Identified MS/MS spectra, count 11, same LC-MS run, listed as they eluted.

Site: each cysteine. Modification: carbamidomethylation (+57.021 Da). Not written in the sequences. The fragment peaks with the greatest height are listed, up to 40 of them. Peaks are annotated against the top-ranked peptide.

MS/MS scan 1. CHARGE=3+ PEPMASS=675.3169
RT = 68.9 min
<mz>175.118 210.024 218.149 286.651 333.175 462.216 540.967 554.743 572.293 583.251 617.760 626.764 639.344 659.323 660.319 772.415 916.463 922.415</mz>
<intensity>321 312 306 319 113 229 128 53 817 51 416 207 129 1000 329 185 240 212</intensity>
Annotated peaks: y1 175.118, y4 572.293, y4++ 286.651, y5 659.323, y6 772.415, y8 916.463, b8 922.415, b10++ 554.743, b11++ 583.251, b12++ 626.764, b12-H2O++ 617.760
First choice: LGNFHHDTGEGSISPYHR
Reliability: 90%
Share of listed intensity explained: 71%

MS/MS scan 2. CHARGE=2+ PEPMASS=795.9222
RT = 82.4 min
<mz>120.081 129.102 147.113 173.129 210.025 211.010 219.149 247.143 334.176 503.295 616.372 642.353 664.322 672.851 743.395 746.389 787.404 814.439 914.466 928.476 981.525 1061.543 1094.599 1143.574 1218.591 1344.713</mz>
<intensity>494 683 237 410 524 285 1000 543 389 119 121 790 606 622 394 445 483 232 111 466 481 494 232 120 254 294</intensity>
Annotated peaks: y1 147.113, y4 503.295, y5 616.372, y8 981.525, y9 1094.599, y11 1344.713, y11++ 672.851, y12++ 746.389, b2 247.143, b3 334.176, y1-H2O 129.102, a2 219.149, precursor-NH3++ 787.404, Imm-F 120.081
First choice: VFSYLNNHLNNKK
Reliability: 99%
Share of listed intensity explained: 57%

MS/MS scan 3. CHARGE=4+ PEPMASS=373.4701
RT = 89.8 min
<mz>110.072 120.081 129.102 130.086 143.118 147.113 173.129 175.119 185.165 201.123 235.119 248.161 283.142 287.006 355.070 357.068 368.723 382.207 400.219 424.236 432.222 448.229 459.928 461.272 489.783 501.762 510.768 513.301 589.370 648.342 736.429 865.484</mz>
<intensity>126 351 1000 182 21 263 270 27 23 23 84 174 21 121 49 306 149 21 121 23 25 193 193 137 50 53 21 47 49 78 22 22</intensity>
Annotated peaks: y1 147.113, y2 248.161, y4 461.272, y5 589.370, y6 736.429, y6++ 368.723, y7 865.484, y8++ 489.783, y12+++ 459.928, b5 513.301, y1-H2O 129.102, y1-NH3 130.086, y7-H2O++ 424.236, a2 143.118, int GDKV 400.219, Imm-F 120.081
First choice: LGDKVIEFKNVTK
Reliability: 99%
Share of listed intensity explained: 66%

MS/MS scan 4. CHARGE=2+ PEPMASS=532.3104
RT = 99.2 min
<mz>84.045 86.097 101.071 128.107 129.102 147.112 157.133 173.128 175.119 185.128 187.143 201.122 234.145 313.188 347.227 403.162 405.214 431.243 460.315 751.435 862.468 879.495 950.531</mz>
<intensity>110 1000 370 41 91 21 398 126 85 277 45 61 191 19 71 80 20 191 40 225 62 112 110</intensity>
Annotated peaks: y1 147.112, y2 234.145, y3 347.227, y4 460.315, y6 751.435, y7 879.495, y8 950.531, b2 185.128, b3 313.188, y1-H2O 129.102, y7-NH3 862.468, y7-H2O++ 431.243, a2 157.133, int IS-CO 173.128, int IS 201.122, int YQL 405.214, Imm-Q-NH3 84.045, Imm-L/I 86.097, Imm-Q 101.071
First choice: LAQYQLISK
Reliability: 99%
Share of listed intensity explained: 93%

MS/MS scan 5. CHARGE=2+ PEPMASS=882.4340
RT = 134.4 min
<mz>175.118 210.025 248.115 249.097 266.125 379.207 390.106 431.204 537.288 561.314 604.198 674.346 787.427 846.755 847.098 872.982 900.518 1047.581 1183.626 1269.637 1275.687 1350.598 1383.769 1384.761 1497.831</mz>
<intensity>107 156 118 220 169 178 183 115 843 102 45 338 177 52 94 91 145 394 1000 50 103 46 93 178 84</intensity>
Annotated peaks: y1 175.118, y4 537.288, y5 674.346, y6 787.427, y7 900.518, y8 1047.581, y10 1275.687, b3 390.106, b5 604.198, int HQ 266.125
First choice: CDNVDIFILHPHQR
Reliability: 99%
Share of listed intensity explained: 49%

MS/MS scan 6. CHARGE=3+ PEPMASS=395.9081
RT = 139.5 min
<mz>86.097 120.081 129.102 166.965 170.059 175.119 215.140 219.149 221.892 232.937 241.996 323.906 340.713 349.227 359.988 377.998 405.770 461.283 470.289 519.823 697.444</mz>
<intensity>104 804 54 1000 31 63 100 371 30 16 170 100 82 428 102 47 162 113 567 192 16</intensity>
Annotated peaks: y1 175.119, y6 697.444, y6++ 349.227, y7++ 405.770, y8++ 470.289, y9++ 519.823, y6-NH3++ 340.713, y8-H2O++ 461.283, a2 219.149, Imm-L/I 86.097, Imm-F 120.081
First choice: FVELPLVGRR
Reliability: 99%
Share of listed intensity explained: 64%

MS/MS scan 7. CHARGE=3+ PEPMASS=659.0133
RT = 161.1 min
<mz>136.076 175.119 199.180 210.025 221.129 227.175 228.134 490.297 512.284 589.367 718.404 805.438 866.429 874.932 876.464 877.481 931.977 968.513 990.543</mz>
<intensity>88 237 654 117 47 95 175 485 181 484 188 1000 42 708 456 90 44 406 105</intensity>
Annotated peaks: y1 175.119, y4 490.297, y5 589.367, y6 718.404, y7 805.438, y15++ 874.932, b2 227.175, b8 968.513, a2 199.180, int IN 228.134
First choice: LINERLDNMASEVTTLR
Reliability: 99%
Share of listed intensity explained: 79%

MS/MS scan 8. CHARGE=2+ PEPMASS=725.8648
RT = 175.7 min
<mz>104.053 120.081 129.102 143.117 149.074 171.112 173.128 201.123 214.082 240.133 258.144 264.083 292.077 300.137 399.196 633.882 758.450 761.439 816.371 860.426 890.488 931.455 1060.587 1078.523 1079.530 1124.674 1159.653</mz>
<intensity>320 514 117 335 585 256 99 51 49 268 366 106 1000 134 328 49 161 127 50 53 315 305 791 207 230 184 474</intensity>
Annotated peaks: y7 761.439, y8 890.488, y10 1060.587, y11 1159.653, b2 292.077, y1-H2O 129.102, a2 264.083, int VT-CO 173.128, int VT 201.123, Imm-M 104.053
First choice: MCVGLEAVTETLK
Reliability: 90%
Share of listed intensity explained: 45%
Probable second peptide in the scan: GLSLFANFTVHDK (2+), giving b2 171.112, b3 258.144, y3 399.196, y7 860.426, y8 931.455, y9 1078.523

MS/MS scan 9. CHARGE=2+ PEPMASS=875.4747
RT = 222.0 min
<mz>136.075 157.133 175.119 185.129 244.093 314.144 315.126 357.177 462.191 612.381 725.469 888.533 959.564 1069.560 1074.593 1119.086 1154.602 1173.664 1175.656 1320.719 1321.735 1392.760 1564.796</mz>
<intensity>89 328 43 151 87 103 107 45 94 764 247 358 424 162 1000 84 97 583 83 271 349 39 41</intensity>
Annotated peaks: y1 175.119, y5 612.381, y6 725.469, y7 888.533, y8 959.564, b2 185.129, b4 357.177, a2 157.133, int GDA 244.093, Imm-Y 136.075
First choice: AIGDAYISAYLPIVQR
Reliability: 90%
Share of listed intensity explained: 46%

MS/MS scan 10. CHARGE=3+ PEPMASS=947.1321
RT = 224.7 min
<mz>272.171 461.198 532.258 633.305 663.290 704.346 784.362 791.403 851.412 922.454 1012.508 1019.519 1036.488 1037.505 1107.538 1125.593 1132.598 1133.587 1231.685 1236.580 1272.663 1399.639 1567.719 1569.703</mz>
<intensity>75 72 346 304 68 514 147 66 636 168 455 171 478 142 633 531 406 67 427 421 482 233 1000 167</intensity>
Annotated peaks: y4 532.258, y5 633.305, y6 704.346, y7 851.412, y8 922.454, y9 1036.488, y10 1107.538, y11 1236.580, y12 1399.639, y14 1567.719, y14++ 784.362, b10 1012.508, b11 1125.593, b12 1272.663, int PAYE 461.198
First choice: EAGIKMPEVGIFPAYEANAFATGWNR
Reliability: 90%
Share of listed intensity explained: 80%

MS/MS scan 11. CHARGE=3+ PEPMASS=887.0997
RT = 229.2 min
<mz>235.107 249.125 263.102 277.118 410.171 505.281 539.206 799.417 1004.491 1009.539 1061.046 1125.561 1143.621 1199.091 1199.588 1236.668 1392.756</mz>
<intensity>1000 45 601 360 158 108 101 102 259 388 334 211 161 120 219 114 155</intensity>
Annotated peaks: y6 799.417, y8 1009.539, y8++ 505.281, y11 1236.668, y13 1392.756, y18++ 1004.491, y19++ 1061.046, y20++ 1125.561, y21++ 1199.091, b2 263.102, b3 410.171, b4 539.206, a2 235.107, int FE-CO 249.125, int FE 277.118, y21++ 13C 1199.588
First choice: DFFEIDSEFHGVGGLPIWHESIK
Reliability: 90%
Share of listed intensity explained: 96%

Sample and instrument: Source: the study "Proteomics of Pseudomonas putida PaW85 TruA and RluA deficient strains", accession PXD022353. Material from Pseudomonas putida KT2440 was analysed. Conditions of this sample: strain: PaW85 (KT2440 isogenic); material: whole cells; genotype: rluA deletion; medium: M9 glucose + casamino acids; time: mid-log phase. The peptides result from digestion with trypsin. Spectrometer: LTQ Orbitrap XL.